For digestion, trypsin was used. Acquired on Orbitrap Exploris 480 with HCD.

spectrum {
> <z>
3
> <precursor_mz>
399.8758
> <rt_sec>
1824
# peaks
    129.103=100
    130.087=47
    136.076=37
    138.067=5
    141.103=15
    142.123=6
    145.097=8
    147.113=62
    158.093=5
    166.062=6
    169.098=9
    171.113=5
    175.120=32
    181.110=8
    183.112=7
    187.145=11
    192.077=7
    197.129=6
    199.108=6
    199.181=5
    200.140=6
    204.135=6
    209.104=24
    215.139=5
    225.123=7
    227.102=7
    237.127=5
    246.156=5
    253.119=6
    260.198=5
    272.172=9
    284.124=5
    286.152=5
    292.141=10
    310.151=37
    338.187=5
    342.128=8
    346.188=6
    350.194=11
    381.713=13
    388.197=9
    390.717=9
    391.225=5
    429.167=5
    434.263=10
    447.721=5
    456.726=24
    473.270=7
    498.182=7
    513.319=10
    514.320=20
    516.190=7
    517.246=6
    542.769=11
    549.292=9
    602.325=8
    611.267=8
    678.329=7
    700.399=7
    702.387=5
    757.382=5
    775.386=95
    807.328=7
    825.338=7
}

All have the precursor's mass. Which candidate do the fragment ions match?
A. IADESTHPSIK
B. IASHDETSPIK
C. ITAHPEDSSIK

It's C: ITAHPEDSSIK. Count of matched b and y ions: 3 for A, 3 for B and 10 for C.

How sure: 99%
Explained peaks: 129.103 = y1-18 | 130.087 = y1-17 | 147.113 = y1 | 187.145 = a2 | 197.129 = b2-18 | 215.139 = b2 | 260.198 = y2 | 292.141 = internal-TAH-18 | 310.151 = internal-TAH | 342.128 = internal-PED | 388.197 = y7^2 | 429.167 = internal-PEDS | 434.263 = y4 | 447.721 = y8-18^2 | 456.726 = y8^2 | 542.769 = y10^2 | 549.292 = y5 | 678.329 = y6 | 757.382 = y7-18 | 775.386 = y7